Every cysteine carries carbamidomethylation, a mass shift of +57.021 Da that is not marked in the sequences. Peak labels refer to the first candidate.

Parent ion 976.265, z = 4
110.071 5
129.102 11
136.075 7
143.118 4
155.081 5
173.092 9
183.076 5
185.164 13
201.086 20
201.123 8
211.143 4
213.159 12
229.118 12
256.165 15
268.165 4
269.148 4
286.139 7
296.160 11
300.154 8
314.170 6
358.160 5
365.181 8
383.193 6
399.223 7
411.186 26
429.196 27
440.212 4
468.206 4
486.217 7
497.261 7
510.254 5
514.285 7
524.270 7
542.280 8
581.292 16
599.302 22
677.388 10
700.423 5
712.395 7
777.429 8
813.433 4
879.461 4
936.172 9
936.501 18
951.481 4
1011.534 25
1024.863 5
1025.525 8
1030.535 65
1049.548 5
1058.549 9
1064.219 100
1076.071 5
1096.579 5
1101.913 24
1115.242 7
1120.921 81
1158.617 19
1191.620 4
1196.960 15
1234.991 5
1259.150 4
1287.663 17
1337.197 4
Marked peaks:
677.388,y12^2+
777.429,y14^2+
1076.071,y19^2+
879.461,y23^3+
936.172,y25^3+
1011.534,y27^3+
1030.535,y28^3+
1064.219,y29^3+
1101.913,y30^3+
1120.921,y31^3+
1158.617,y32^3+
1196.960,y33^3+
201.086,b2
314.170,b3
429.196,b4
542.280,b5
599.302,b6
712.395,b7
813.433,b8
183.076,b2-18
296.160,b3-18
411.186,b4-18
524.270,b5-18
581.292,b6-18
173.092,a2
514.285,a5
155.081,int GP
185.164,int VI-28
201.123,int IS
213.159,int VI
229.118,int LD
286.139,int DLG
300.154,int ALD
399.223,int LDLG
110.071,immonium H
936.501,y25^3+ isotope
Best match: EALDLGITGPEGIEISRPEELEAEATHRVITIAN[Deamidated]RT
Confidence: 0.60
Could also be: EALDLGITGPEGIEISRPEELEAEATHRVITIANRT as its M+1 isotope, 0.30
Source protein: Dihydropyrimidinase-related protein 5 (DPYSL5, Q9BPU6) | Location: 204-239 | Precursor neutral mass: 3901.031 Da

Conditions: This one is from Homo sapiens. Precursor fragmentation: HCD.